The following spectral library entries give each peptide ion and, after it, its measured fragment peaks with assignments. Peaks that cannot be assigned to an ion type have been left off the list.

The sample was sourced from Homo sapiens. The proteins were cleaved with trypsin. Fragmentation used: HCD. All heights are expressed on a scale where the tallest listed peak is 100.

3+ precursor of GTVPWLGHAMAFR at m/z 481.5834
(110.072 33) = imm(H)
(120.081 32) = imm(F)
(131.082 15) = a2
(141.066 27) = b2-H2O
(158.092 8) = y1-NH3
(159.077 19) = b2
(159.092 32) = imm(W)
(167.093 6) = internal-GH-CO
(169.134 5) = internal-VP-CO
(175.119 32) = y1
(195.088 10) = internal-GH
(197.128 5) = internal-VP
(209.103 6) = internal-HA
(240.134 29) = b3-H2O
(256.144 72) = internal-PW-CO
(266.125 10) = internal-GHA
(272.176 22) = internal-WL-CO
(284.139 76) = internal-PW
(300.170 5) = internal-WL
(305.161 6) = y2-NH3
(308.171 11) = internal-LGH
(322.188 6) = y2
(366.684 24) = y6++
(379.208 6) = internal-LGHA
(393.225 17) = y3
(395.194 24) = y7++
(395.870 14) = y10+++
(397.222 8) = internal-PWL
(451.737 26) = y8++
(454.246 6) = internal-PWLG
(524.266 33) = y4
(536.264 23) = y9-NH3++
(544.776 22) = y9++
(591.303 5) = internal-PWLGH
(593.304 21) = y10++
(595.302 57) = y5
(732.363 27) = y6
(789.382 100) = y7
(885.440 5) = y8-NH3
(902.466 82) = y8
(1088.544 21) = y9
ID confidence: 0.99

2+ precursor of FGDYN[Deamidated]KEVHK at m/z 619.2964
(101.107 8) = imm(K)
(102.055 4) = imm(E)
(110.071 60) = imm(H)
(120.081 100) = imm(F)
(129.102 79) = y1-H2O
(130.086 31) = y1-NH3
(136.075 29) = imm(Y)
(147.113 58) = y1
(177.102 12) = a2
(201.123 6) = internal-EV-CO
(205.097 23) = b2
(229.118 8) = internal-EV
(244.128 7) = internal-N[Deamidated]K
(251.102 16) = internal-DY-CO
(266.161 20) = y2-H2O
(279.097 11) = internal-DY
(284.171 29) = y2
(320.124 32) = b3
(383.238 11) = y3
(459.739 12) = y7++
(494.270 9) = y4-H2O
(512.278 7) = y4
(517.258 17) = y8++
(537.247 7) = b9-H2O++
(545.759 29) = y9++
(598.211 10) = b5
(610.289 25) = precursor-H2O++
(640.374 16) = y5
(755.402 16) = y6
(855.341 9) = b7
(918.450 7) = y7
(954.436 15) = b8
(1033.478 7) = y8
(1090.500 8) = y9
(1091.486 17) = b9
ID confidence: 0.99

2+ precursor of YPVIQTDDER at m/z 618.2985
(136.076 25) = imm(Y)
(169.133 23) = internal-PV-CO
(175.119 16) = y1
(197.128 24) = internal-PV
(233.128 31) = a2
(242.148 3) = internal-IQ
(261.123 41) = b2
(304.161 73) = y2
(310.211 11) = internal-PVI
(360.191 29) = b3
(419.188 11) = y3
(438.268 5) = internal-PVIQ
(445.282 10) = a4
(473.278 11) = b4
(527.757 3) = y9-H2O++
(528.252 4) = y9-NH3++
(534.216 6) = y4
(536.767 60) = y9++
(601.331 7) = b5
(609.288 3) = precursor-H2O++
(635.262 28) = y5
(745.310 10) = y6-H2O
(746.294 13) = y6-NH3
(763.320 62) = y6
(876.405 100) = y7
(932.430 14) = b8
(975.473 64) = y8
(1072.522 15) = y9
ID confidence: 0.99